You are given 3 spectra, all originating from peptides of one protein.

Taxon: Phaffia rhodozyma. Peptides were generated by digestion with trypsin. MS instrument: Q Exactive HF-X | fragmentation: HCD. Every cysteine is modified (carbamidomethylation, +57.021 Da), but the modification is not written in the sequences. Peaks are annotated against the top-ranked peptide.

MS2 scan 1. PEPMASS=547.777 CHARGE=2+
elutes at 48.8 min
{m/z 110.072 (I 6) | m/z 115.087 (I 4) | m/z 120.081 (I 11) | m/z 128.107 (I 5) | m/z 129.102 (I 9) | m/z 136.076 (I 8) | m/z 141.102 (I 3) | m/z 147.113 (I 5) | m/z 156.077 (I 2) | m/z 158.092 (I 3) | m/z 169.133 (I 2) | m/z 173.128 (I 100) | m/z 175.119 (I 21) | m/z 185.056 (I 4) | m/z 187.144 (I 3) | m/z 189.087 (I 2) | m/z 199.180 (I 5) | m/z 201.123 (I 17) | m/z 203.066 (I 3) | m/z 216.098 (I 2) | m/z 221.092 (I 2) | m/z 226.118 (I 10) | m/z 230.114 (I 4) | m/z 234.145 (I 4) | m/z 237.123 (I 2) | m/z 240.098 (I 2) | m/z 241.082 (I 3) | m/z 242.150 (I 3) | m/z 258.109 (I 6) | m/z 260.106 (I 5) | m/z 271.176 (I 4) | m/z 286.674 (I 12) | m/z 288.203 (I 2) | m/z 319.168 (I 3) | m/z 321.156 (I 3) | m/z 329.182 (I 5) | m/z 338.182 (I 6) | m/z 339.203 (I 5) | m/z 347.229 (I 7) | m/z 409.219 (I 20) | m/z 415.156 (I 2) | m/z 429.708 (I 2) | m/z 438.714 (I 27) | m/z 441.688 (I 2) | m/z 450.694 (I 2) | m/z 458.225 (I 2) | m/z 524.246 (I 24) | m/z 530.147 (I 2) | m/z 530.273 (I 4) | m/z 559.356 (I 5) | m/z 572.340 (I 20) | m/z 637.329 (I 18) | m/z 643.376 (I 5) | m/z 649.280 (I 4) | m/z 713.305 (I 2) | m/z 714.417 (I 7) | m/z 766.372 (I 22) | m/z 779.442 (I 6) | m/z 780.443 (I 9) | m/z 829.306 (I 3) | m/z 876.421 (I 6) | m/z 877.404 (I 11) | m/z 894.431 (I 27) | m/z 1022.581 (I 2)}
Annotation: y1 +R at 175.119, y2 +Y at 338.182, y3 +A at 409.219, y4 +D at 524.246, y5 +I at 637.329, y5++ at 319.168, y6 +E at 766.372, y7 +Q at 894.431, b2 +SI at 201.123, b3 +Q at 329.182, b4 +E at 458.225, y1-NH3 at 158.092, y2-NH3 at 321.156, y7-H2O at 876.421, y7-NH3 at 877.404, y7-H2O++ at 438.714, a2 at 173.128, int. QE-CO at 230.114, int. QE-H2O at 240.098, int. IQ at 242.150, int. QE at 258.109, Y immonium at 136.076
Candidate: SIQEIDAYR
P(correct): 99%

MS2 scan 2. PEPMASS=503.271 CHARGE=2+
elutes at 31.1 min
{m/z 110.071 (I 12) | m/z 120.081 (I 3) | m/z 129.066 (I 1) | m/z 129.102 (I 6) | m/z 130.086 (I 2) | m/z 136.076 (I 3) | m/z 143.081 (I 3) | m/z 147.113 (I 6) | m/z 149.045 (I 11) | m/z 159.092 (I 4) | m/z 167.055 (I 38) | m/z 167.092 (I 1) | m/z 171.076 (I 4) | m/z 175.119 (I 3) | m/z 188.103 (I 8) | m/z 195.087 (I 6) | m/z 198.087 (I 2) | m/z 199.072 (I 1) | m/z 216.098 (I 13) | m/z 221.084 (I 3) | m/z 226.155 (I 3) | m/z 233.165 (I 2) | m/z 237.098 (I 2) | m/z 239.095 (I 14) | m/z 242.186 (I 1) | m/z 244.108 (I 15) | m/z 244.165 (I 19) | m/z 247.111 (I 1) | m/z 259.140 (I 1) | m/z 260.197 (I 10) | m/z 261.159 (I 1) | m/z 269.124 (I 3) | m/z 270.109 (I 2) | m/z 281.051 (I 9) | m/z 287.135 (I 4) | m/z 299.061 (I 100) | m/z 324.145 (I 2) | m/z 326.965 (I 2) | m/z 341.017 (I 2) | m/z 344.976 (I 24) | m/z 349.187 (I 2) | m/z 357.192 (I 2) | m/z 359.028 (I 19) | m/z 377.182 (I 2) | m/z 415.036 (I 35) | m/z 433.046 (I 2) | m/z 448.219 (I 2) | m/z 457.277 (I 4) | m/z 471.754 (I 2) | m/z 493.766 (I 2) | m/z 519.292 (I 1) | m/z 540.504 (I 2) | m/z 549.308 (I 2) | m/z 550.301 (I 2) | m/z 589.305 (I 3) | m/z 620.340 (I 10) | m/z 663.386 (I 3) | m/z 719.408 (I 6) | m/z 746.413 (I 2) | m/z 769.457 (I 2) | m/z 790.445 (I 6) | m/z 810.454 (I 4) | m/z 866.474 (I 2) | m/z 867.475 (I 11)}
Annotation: y1 +K at 147.113, y2 +P at 244.165, y5 +GGV at 457.277, y6 +Y at 620.340, y7 +V at 719.408, y8 +A at 790.445, b2 +NT at 216.098, b3 +A at 287.135, y1-H2O at 129.102, y1-NH3 at 130.086, y2-H2O at 226.155, b2-H2O at 198.087, b2-NH3 at 199.072, b3-H2O at 269.124, b3-NH3 at 270.109, a2 at 188.103, a3 at 259.140, Y immonium at 136.076
Candidate: NTAVYGGVPK
P(correct): 99%

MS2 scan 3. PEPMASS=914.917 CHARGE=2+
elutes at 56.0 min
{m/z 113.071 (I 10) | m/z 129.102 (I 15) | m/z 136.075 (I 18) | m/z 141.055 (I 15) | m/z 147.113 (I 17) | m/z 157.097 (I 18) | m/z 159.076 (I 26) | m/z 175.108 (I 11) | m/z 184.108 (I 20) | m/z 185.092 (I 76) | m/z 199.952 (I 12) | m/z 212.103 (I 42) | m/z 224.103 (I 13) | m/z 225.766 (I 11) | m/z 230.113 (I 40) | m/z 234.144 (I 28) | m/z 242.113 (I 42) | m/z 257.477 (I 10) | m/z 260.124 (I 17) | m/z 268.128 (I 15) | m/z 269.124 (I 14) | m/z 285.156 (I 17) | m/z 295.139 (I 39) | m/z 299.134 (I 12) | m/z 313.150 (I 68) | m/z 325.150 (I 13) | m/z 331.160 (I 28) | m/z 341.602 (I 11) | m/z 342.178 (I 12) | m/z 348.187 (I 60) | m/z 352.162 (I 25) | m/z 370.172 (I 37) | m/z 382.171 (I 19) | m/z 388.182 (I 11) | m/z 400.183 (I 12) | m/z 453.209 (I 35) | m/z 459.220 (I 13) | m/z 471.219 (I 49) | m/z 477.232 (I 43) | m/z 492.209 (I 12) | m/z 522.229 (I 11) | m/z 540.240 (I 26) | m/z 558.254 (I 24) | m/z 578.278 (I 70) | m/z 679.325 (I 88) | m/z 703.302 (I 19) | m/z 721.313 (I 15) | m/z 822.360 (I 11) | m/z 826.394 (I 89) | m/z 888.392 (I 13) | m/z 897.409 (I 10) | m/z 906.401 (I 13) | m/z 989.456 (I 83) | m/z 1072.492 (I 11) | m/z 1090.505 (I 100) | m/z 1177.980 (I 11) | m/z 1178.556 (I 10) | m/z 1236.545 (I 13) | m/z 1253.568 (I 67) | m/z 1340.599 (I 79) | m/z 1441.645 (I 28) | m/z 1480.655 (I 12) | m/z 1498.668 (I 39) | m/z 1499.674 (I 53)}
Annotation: y1 +K at 147.113, y2 +S at 234.144, y3 +N at 348.187, y4 +E at 477.232, y5 +T at 578.278, y6 +T at 679.325, y7 +F at 826.394, y8 +Y at 989.456, y9 +T at 1090.505, y10 +Y at 1253.568, y11 +S at 1340.599, y12 +T at 1441.645, y13 +G at 1498.668, b3 +AGT at 230.113, b4 +T at 331.160, b5 +G at 388.182, y1-H2O at 129.102, y4-H2O at 459.220, y9-H2O at 1072.492, y10-NH3 at 1236.545, y13-H2O at 1480.655, b3-H2O at 212.103, b4-H2O at 313.150, b5-H2O at 370.172, b6-H2O at 471.219, b7-H2O at 558.254, b8-H2O at 721.313, b9-H2O at 822.360, parent-NH3++ at 906.401, int. GT at 159.076, int. GTT-H2O at 242.113, int. GTT at 260.124, Y immonium at 136.075, y13 13C at 1499.674
Candidate: AGTTGTSYTYFTTENSK
P(correct): 99%

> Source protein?
ATP-dependent RNA helicase DBP2-A (A0A0F7SPJ4).

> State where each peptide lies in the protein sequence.
SIQEIDAYR (97-105), NTAVYGGVPK (226-235), AGTTGTSYTYFTTENSK (475-491).

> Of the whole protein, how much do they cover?
6%, that is 36 of 567 residues.